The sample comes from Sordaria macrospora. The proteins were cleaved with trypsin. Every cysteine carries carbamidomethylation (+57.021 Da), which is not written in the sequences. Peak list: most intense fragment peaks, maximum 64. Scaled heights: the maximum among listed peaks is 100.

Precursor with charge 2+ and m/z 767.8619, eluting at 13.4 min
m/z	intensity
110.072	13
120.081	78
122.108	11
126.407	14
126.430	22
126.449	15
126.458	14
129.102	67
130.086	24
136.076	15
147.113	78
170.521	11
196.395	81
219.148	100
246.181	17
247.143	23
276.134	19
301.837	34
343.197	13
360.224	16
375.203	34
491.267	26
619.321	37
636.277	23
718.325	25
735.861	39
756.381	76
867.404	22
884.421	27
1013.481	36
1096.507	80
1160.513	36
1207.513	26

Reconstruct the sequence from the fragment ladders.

The precursor is at m/z 767.8619, its charge is 2+, and its neutral mass is 1533.709 Da.

y series | from C-terminus | start H2O + H+ (19.018):
y1 147.113: +128.095 = K
y2 246.181: +99.068 = V
y3 360.224: +114.043 = N
y4 491.267: +131.043 = M
y5 619.321: +128.054 = Q
y6 756.381: +137.060 = H
y8 1013.481: +257.100 = possibly A + W, or C(+57.02) + P, or E + Q
y9 1160.513: +147.032 = M(+15.99)
Subtract the last y ion from the whole peptide (MH+): 374.20 = an open gap

Starting from a proton (1.007), the b series reads from the N-terminus:
b2 247.143: +246.136 = possibly F + V
b3 375.203: +128.060 = Q

Together the steps give [gap 246.136]QM[Oxidation][gap 257.100]HQMNVK, with each open stretch written as its mass.

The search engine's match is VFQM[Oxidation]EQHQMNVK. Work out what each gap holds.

- VF: calculated 246.137, observed 246.136
- EQ: calculated 257.101, observed 257.100
Total: 1533.707 Da calculated, 1533.709 Da from the precursor.

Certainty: 99%
Matched peaks:
* 147.113 = y1
* 246.181 = y2
* 360.224 = y3
* 491.267 = y4
* 619.321 = y5
* 756.381 = y6
* 1013.481 = y8
* 1160.513 = y9
* 718.325 = y11^2+
* 247.143 = b2
* 375.203 = b3
* 129.102 = y1-18
* 130.086 = y1-17
* 343.197 = y3-17
* 867.404 = y7-17
* 219.148 = a2
* 735.861 = precursor-64^2+
* 276.134 = int FQ
* 110.072 = imm(H)
* 120.081 = imm(F)